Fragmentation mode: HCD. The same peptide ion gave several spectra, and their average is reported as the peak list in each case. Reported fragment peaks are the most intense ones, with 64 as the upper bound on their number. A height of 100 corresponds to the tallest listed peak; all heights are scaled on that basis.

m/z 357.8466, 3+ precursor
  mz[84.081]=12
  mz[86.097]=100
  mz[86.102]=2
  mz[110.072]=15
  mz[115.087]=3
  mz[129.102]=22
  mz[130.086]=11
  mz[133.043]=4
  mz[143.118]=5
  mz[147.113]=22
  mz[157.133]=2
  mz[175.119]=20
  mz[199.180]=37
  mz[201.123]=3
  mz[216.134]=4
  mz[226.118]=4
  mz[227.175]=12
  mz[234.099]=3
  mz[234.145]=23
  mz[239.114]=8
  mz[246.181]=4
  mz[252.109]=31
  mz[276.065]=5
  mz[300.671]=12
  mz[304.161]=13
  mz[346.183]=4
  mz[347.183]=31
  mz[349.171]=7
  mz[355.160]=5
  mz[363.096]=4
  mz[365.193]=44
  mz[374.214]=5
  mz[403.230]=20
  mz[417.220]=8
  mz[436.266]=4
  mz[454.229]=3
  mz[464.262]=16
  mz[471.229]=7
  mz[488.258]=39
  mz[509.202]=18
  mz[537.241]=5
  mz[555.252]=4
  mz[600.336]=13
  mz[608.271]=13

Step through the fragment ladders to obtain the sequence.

The precursor m/z of 357.8466 at charge 3+ translates to a neutral mass of 1070.518 Da.

y ions, from the C-terminus, starting at water plus a proton (19.018):
y1 147.113: +128.095 = K
y2 234.145: +87.032 = S
y3 349.171: +115.026 = D
y ion 509.202: +160.031 = possibly C + G
y ion 608.271: +99.069 = V
Going from the last y ion to the whole peptide (MH+): 463.25 = a gap, not read here

b ions, from the N-terminus, starting at a proton (1.007):
b2 252.109: +251.102 = possibly H + N
b3 365.193: +113.084 = L/I
b4 464.262: +99.069 = V

Together the steps give <gap 251.102>LVV<gap 160.031>DSK, with each open stretch written as its mass. I and L are not distinguished.

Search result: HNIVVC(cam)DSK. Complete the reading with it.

HN accounts for the 251.102 gap (calc. 251.102).
C(cam) accounts for the 160.031 gap (calc. 160.031).
Calculated mass 1070.518 Da; observed 1070.518 Da.

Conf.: confident, 99%
Identified fragments: y1 +K at 147.113; y2 +S at 234.145; y3 +D at 349.171; y4 +C(cam) at 509.202; y5 +V at 608.271; b2 +HN at 252.109; b3 +I at 365.193; b4 +V at 464.262; y1-18 at 129.102; y1-17 at 130.086; y2-18 at 216.134; b2-18 at 234.099; b3-18 at 347.183; a4 at 436.266; C(cam)D internal at 276.065; C(cam)DS internal at 363.096; imm(K-17) at 84.081; imm(L/I) at 86.097; imm(H) at 110.072; imm(C(cam)) at 133.043